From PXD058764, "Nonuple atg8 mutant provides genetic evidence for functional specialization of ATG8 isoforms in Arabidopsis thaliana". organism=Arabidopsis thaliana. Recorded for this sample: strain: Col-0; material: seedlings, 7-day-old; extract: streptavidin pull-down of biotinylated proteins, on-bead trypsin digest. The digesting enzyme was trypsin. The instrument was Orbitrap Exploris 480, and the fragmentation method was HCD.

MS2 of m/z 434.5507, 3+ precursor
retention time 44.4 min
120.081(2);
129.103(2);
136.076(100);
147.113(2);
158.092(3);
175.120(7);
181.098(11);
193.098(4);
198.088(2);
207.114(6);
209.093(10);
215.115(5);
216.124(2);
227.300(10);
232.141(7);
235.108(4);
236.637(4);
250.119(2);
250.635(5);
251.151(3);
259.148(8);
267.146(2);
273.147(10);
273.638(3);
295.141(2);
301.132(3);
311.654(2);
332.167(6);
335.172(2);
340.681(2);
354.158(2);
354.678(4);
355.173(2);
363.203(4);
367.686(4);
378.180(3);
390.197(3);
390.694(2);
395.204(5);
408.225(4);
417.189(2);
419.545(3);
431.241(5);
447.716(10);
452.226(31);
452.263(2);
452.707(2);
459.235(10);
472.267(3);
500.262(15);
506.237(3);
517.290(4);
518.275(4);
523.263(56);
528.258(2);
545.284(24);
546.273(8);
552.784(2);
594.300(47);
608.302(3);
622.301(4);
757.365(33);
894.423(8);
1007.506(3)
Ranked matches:
#1 NT[-18.0106]PLHYAAGYGR: 90%
Modifications: dehydration on T2; Molecular formula: C59H84N18O16; Precursor mass error: -0.8 ppm; Matched intensity: 76%; Bonds covered: 10 of 11; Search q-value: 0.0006; Measured neutral mass: 1300.630 Da; Residues the ladder does not order: N1-T2
Fragment matches: 136.076 Y immonium, 158.092 y1-NH3+, 175.120 y1+, 181.098 T[-18.0106]P internal, 198.088 b2+, 207.114 YA-CO internal, 215.115 y2-NH3+, 232.141 y2+, 235.108 YA internal, 251.151 LH internal, 267.146 a3+, 273.147 b5++, 295.141 b3+, 301.132 HY internal, 354.678 b6++, 378.180 y3-NH3+, 390.197 b7++, 395.204 y3+, 408.225 b4+, 431.241 T[-18.0106]PLH internal, 447.716 y8++, 452.226 y4+, 506.237 y5-NH3+, 517.290 a5+, 523.263 y5+, 528.258 b5-NH3+, 545.284 b5+, 552.784 y10++, 594.300 y6+, 757.365 y7+, 894.423 y8+, 1007.506 y9+